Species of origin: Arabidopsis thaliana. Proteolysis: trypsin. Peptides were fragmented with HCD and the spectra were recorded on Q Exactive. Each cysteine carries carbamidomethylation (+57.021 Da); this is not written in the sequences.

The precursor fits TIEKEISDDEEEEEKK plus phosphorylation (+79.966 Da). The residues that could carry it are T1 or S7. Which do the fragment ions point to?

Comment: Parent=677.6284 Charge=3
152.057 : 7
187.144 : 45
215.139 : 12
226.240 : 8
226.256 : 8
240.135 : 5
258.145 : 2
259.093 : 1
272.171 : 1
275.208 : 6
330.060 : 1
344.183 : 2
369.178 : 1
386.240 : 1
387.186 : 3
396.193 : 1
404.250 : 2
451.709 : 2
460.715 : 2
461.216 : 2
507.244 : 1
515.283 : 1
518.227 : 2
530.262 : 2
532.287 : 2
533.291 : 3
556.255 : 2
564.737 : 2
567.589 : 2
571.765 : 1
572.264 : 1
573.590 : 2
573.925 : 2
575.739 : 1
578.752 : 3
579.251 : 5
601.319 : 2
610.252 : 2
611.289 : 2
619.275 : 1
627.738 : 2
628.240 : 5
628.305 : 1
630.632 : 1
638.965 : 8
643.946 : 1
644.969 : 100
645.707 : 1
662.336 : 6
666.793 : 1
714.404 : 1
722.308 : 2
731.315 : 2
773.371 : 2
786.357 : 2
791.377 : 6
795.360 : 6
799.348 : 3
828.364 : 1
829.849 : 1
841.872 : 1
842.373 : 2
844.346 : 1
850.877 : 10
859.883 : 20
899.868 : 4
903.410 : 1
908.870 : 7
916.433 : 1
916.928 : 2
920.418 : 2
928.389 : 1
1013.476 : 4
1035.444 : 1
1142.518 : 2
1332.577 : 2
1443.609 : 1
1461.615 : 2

Ion evidence (b2 at 215.139, b5 at 601.319 and y14^2 at 908.870) fits S7, not T1. S7 bears the modification, and the peptide is TIEKEIS[Phospho]DDEEEEEKK.

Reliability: near certain
Marked peaks: p-98^3 = 644.969, a2 = 187.144, y14-98^2 = 859.883, b2 = 215.139, y14^2 = 908.870, y2 = 275.208, y5 = 662.336, y6 = 791.377, y13-98^2 = 795.360, b9-98 = 1013.476, y14-18^2 = 899.868, y6-18^2 = 387.186, y4 = 533.291, y10-98^2 = 610.252, y7^2+i = 461.216, y7^2 = 460.715, y7-18^2 = 451.709, y8^2 = 518.227, y11-98 = 1332.577, y7 = 920.418, y12-98 = 1461.615, y12-98^2 = 731.315, y3 = 404.250, b5 = 601.319, b3 = 344.183, y4-18^2 = 258.145, b10-98 = 1142.518, y15-98^2+i = 916.928, y6-18 = 773.371, y13^2 = 844.346, y6^2 = 396.193, y15-98^2 = 916.433, b9-98^2 = 507.244, y8 = 1035.444, b10-98^2+i = 572.264, y3-18 = 386.240, y11-98^2 = 666.793, b10-98^2 = 571.765, y9^2 = 575.739, y15^3 = 643.946, b14-98^2 = 829.849, b6 = 714.404, y4-18 = 515.283, EE internal = 259.093